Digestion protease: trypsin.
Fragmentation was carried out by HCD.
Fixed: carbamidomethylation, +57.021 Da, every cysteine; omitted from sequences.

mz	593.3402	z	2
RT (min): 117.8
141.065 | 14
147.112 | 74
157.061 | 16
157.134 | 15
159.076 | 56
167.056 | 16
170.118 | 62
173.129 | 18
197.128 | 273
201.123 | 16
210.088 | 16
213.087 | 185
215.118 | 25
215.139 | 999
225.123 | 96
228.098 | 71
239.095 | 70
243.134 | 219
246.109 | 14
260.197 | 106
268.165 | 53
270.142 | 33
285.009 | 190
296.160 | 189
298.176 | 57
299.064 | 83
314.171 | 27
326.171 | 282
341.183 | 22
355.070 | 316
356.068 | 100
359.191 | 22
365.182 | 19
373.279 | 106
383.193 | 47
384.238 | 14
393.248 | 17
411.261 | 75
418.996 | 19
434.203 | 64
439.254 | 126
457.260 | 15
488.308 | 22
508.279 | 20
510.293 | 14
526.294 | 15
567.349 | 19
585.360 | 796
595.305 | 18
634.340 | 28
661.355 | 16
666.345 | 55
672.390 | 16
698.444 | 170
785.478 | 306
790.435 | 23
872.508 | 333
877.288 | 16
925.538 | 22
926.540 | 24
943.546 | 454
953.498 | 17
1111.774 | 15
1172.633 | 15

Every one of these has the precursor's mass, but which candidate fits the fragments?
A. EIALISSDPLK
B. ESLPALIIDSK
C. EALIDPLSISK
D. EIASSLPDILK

D, which is EIASSLPDILK.

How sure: 0.99
Fragment matches:
| m/z | ion |
|---|---|
| 215.139 | a2 |
| 585.360 | y5 |
| 943.546 | y9 |
| 872.508 | y8 |
| 785.478 | y7 |
| 326.171 | LPD internal |
| 243.134 | b2 |
| 296.160 | b3-H2O |
| 213.087 | PD internal |
| 698.444 | y6 |
| 439.254 | LPDI internal |
| 260.197 | y2 |
| 373.279 | y3 |
| 225.123 | b2-H2O |
| 147.112 | y1 |
| 228.098 | ASS-H2O internal |
| 298.176 | SLP internal |
| 159.076 | AS internal |
| 383.193 | b4-H2O |
| 314.171 | b3 |
| 926.540 | y9-H2O M+1 |
| 925.538 | y9-H2O |
| 359.191 | IASS internal |
| 488.308 | y4 |
| 567.349 | y5-H2O |
| 173.129 | SL-CO internal |
| 201.123 | SL internal |
| 141.065 | AS-H2O internal |
| 246.109 | ASS internal |
| 384.238 | y7-H2O 2+ |